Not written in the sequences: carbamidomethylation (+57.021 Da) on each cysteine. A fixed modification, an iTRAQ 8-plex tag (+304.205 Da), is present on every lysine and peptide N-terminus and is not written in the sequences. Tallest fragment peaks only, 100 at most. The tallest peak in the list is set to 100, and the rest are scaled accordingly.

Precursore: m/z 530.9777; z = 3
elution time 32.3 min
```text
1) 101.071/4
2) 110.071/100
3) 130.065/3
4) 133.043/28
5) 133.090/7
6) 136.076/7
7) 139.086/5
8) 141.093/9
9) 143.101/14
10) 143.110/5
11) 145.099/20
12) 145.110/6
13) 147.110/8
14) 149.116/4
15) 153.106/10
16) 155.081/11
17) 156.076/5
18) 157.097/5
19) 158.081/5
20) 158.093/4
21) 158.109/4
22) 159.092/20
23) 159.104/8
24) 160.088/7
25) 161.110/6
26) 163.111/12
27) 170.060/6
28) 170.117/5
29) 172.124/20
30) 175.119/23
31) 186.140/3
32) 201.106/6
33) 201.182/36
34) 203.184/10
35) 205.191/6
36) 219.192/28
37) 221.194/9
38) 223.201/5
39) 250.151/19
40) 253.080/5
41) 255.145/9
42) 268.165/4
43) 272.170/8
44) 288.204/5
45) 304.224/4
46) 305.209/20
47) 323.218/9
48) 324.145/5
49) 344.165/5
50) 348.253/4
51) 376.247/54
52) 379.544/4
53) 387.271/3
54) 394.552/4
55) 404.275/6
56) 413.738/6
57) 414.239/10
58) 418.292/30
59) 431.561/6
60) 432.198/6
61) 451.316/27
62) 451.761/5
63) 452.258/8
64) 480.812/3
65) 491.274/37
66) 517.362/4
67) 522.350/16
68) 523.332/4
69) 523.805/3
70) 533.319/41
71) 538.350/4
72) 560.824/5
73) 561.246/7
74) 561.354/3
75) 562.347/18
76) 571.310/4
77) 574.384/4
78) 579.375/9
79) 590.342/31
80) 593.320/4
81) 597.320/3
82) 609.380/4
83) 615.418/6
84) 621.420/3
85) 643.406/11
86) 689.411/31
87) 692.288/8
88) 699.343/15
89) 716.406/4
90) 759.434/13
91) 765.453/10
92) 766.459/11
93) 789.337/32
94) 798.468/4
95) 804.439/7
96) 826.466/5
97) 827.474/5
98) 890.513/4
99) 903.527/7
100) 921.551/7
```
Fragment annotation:
immonium Q	101.071
immonium H	110.071
immonium W	159.092
intact tag	305.209
a1	348.253
b1	376.247
b5²⁺	413.738
y1	451.316
y4²⁺	451.761
b2	491.274
a3	562.347
y2	579.375
b3	590.342
b4	689.411
y3	765.453
b5	826.466
Best match: ADVVHWQK
P(correct): 0.99
Calculated mass: 1589.9139 Da
Precursor mass error: -1.7 ppm
Intensity explained: 34%
Residues whose order the peaks leave open: none

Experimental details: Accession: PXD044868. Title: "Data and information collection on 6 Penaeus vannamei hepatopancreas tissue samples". organism=Penaeus vannamei. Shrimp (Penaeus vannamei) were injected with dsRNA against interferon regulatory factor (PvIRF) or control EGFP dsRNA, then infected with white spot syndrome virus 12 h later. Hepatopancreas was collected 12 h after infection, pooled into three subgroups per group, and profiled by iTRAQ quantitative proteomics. Recorded for this sample: material: hepatopancreas; treatment: white spot syndrome virus infection; time: 12 h post infection. Cleavage enzyme: trypsin. Acquired on Q Exactive HF.